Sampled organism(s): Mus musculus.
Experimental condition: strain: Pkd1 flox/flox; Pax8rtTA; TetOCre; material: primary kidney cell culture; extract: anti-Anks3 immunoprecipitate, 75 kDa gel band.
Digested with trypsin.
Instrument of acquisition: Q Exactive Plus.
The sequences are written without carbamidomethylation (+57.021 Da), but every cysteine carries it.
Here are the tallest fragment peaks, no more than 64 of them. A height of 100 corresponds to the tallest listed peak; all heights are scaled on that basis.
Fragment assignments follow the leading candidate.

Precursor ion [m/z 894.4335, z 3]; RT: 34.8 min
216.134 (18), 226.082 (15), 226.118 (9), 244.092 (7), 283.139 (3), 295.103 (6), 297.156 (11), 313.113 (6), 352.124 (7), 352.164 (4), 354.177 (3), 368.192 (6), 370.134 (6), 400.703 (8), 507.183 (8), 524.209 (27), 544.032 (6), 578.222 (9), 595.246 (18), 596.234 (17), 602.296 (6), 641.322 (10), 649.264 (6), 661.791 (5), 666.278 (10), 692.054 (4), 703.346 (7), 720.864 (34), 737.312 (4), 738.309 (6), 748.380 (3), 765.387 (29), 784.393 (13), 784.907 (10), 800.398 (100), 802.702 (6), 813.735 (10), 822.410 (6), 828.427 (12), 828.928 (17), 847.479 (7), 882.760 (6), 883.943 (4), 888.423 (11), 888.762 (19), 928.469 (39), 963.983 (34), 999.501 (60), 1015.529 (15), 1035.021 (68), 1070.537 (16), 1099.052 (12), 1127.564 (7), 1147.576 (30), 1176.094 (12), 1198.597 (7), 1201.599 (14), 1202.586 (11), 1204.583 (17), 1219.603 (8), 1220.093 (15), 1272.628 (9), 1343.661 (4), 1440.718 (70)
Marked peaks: 800.398 y8, 1440.718 y15, 1035.021 y22(2+), 999.501 y21(2+), 928.469 y19(2+), 963.983 y20(2+), 720.864 y15(2+), 1147.576 y25(2+), 524.209 b6-18, 888.762 precursor-17(3+), 595.246 b7-18, 216.134 SK internal, 828.928 y17(2+) iso1, 596.234 b7-17, 1070.537 y23(2+), 1015.529 y10, 226.082 b2-18, 1201.599 y12, 784.393 y26(3+), 1099.052 y24(2+), 1176.094 y26(2+), 828.427 y17(2+), 297.156 PGAA internal, 888.423 precursor-18(3+), 666.278 b8-18, 784.907 y16(2+), 1272.628 y13, 226.118 PGA internal, 400.703 y8(2+), 1219.603 y27(2+), 703.346 y7, 244.092 b2, 368.192 PGAAA internal, 370.134 b4-18, 738.309 b9-17, 602.296 y6, 313.113 b3-18, 737.312 b9-18, 1343.661 y14, 883.943 y18-18(2+), 283.139 GPGA internal
Rank 1: ENSGPGAAAAAESKPAAGESKPTGGQQGR
Estimated confidence: confident, 99%
Lower-ranked matches: n/a
Mods: none | Calculated mass: 2680.2801 Da | Error: -0.5 ppm | Share of listed intensity explained: 80% | Bond coverage: 19 of 28 | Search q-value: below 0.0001 | Protein match: RNA polymerase II-associated protein 3 (Rpap3, Q9D706) | Position in protein: 253-281 | Observed mass: 2680.279 Da